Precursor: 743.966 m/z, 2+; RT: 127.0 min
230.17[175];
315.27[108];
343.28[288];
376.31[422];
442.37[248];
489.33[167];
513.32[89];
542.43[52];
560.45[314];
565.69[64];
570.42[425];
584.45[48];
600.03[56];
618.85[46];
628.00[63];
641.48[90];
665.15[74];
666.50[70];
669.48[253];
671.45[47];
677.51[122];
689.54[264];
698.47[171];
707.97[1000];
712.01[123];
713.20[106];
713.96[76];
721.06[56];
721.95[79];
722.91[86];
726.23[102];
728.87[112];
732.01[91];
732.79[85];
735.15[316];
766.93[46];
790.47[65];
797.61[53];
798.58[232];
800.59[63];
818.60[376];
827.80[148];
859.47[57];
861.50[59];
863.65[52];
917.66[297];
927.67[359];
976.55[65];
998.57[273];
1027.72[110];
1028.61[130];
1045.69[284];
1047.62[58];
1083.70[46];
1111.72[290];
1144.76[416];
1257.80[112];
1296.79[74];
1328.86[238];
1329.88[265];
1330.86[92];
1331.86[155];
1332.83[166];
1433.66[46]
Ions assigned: 315.27: a1 | 343.28: b1 | 376.31: y1 | 442.37: b2 | 489.33: y2 | 560.45: y3 | 570.42: b3 | 641.48: a4 | 669.48: b4 | 671.45: y4-H2O | 689.54: y4 | 735.15: parent-H2O++ | 798.58: b5 | 800.59: y5-H2O | 818.60: y5 | 917.66: y6 | 927.67: b6 | 998.57: b7 | 1027.72: y7-H2O | 1028.61: y7-NH3 | 1045.69: y7 | 1083.70: a8 | 1111.72: b8 | 1144.76: y8
Top candidate: [TMT6plex]-LVQVEEAIK[TMT6plex] (confidence 0.99)
Formula: C62[13C]8H121N13[15N]2O19 | Calculated mass: 1485.9172 Da | Matched intensity: 55% | Bonds covered: 8 of 8 | Protein match: Enkurin domain-containing protein 1 (ENKD1, Q9H0I2) | Neutral mass: 1485.917 Da | Order not fixed by the main ion series: none

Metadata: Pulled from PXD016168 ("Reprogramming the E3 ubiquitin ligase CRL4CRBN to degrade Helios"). Sample organism: Homo sapiens. The sample: run type: fraction series; strain: Jurkat; material: cells; health: T-cell acute lymphoblastic leukemia cell line; time: 4 hours; tmt channels: vehicle (DMSO) x3, ALV1 1 µM, ALV2 1 µM; fraction: 22. Proteins were cut into peptides with trypsin. Instrument = Orbitrap Fusion Lumos; fragmentation = CID. Low-resolution MS/MS; allow 0.5 m/z on fragment masses.